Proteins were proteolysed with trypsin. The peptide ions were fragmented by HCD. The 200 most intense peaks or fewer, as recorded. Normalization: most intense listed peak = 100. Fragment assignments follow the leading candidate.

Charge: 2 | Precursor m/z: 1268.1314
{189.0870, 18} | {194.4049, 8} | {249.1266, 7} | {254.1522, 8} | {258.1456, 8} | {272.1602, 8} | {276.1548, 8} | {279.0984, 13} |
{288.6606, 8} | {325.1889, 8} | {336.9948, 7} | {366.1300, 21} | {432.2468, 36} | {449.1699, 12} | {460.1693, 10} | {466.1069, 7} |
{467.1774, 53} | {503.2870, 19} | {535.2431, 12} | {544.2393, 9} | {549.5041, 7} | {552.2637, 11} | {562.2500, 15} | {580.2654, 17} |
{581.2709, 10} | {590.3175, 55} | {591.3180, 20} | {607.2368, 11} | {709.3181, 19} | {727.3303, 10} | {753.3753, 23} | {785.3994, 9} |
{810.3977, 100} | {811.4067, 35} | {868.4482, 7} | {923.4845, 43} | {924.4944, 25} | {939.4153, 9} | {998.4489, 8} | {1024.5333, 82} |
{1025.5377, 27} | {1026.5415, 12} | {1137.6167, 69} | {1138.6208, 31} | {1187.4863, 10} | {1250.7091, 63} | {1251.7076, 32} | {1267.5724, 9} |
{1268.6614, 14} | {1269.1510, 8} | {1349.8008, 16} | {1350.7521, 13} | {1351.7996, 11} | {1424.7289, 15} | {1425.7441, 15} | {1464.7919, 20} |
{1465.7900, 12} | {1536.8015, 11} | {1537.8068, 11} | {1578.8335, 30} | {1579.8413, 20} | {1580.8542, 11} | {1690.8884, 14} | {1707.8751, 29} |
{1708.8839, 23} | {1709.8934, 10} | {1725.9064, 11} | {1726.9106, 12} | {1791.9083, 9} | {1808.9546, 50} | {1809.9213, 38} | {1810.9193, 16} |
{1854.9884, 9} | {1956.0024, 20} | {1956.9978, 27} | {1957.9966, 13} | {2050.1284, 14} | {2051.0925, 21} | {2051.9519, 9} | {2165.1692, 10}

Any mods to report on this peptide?
Nope.

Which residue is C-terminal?
The residue is lysine (K).

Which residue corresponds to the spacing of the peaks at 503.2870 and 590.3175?
The distance between the peaks is 87.0305, which fits the residue mass of serine (S), 87.0320.

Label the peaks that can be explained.
| m/z | ion |
|---|---|
| 189.0870 | b2 |
| 254.1522 | internal-TLG-H2O |
| 258.1456 | y2-H2O |
| 272.1602 | internal-TLG |
| 276.1548 | y2 |
| 279.0984 | internal-YD |
| 366.1300 | internal-SYD |
| 432.2468 | y4 |
| 449.1699 | b4-H2O |
| 460.1693 | internal-TEND |
| 467.1774 | b4 |
| 503.2870 | y5 |
| 552.2637 | a5 |
| 562.2500 | b5-H2O |
| 580.2654 | b5 |
| 581.2709 | b5 13C |
| 590.3175 | y6 |
| 591.3180 | y6 13C |
| 709.3181 | b6-H2O |
| 727.3303 | b6 |
| 753.3753 | y7 |
| 810.3977 | y8 |
| 811.4067 | y8 13C |
| 923.4845 | y9 |
| 924.4944 | y9 13C |
| 939.4153 | b8-H2O |
| 1024.5333 | y10 |
| 1025.5377 | y10 13C |
| 1026.5415 | y10 13C2 |
| 1137.6167 | y11 |
| 1138.6208 | y11 13C |
| 1250.7091 | y12 |
| 1251.7076 | y12 13C |
| 1464.7919 | y14 |
| 1465.7900 | y14 13C |
| 1578.8335 | y15 |
| 1579.8413 | y15 13C |
| 1580.8542 | y15 13C2 |
| 1690.8884 | y16-NH3 |
| 1707.8751 | y16 |
| 1708.8839 | y16 13C |
| 1709.8934 | y16 13C2 |
| 1791.9083 | y17-NH3 |
| 1808.9546 | y17 |
| 1956.0024 | y18 |
| 1956.9978 | y18 13C |
| 1957.9966 | y18 13C2 |
| 2051.0925 | y19-H2O |

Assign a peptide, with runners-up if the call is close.
1. TSYDLFTENDVILTLGYSAGVEK, 0.99

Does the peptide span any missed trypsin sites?
None were missed.